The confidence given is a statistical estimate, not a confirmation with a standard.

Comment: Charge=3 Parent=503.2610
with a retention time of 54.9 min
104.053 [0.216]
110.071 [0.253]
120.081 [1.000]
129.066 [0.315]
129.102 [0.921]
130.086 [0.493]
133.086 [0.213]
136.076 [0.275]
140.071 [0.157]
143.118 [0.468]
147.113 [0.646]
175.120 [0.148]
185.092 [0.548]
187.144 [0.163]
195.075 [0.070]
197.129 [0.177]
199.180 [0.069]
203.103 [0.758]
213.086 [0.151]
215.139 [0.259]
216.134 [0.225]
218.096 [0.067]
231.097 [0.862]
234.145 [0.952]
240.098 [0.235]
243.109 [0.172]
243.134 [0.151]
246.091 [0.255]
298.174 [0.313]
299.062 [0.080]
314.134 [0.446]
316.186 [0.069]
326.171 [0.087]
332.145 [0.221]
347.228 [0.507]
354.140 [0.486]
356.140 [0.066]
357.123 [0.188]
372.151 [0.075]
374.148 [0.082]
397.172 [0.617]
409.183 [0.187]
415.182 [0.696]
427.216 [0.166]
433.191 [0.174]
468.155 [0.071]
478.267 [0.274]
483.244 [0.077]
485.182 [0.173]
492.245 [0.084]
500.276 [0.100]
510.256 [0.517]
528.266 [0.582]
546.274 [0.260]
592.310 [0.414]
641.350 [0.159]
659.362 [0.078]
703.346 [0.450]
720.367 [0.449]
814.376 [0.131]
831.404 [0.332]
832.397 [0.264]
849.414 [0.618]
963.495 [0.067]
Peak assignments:
- 147.113: y1
- 234.145: y2
- 347.228: y3
- 478.267: y4
- 592.310: y5
- 720.367: y6
- 849.414: y7
- 231.097: b2
- 332.145: b3
- 433.191: b4
- 546.274: b5
- 659.362: b6
- 129.102: y1-H2O
- 130.086: y1-NH3
- 216.134: y2-H2O
- 703.346: y6-NH3
- 831.404: y7-H2O
- 832.397: y7-NH3
- 213.086: b2-H2O
- 314.134: b3-H2O
- 415.182: b4-H2O
- 528.266: b5-H2O
- 641.350: b6-H2O
- 203.103: a2
- 187.144: TL-CO internal
- 197.129: TL-H2O internal
- 215.139: TL internal
- 218.096: NM-CO internal
- 243.109: QN internal
- 243.134: IE internal
- 246.091: NM internal
- 298.174: TTL-H2O internal
- 316.186: TTL internal
- 354.140: EQN-H2O internal
- 372.151: EQN internal
- 374.148: QNM internal
- 104.053: imm(M)
Peptide: TETTLIEQNMLSK
Certainty: high
Competing matches: none in contention
PTMs: none; Chemical formula: C63H110N16O24S; Monoisotopic mass: 1506.7600 Da; Share of listed intensity explained: 68%; Backbone bonds with an ion: 11 of 12; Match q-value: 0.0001; Source protein: UPF0174 protein HP_1588 (HP_1588, O26107); Residues: 103-115; Order not shown by the fragments: T1-E2

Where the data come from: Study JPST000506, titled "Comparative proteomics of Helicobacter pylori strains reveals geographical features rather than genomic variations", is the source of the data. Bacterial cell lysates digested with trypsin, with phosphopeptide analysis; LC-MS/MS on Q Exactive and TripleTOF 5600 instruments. The sample: organism: Helicobacter pylori. Proteins were digested with trypsin.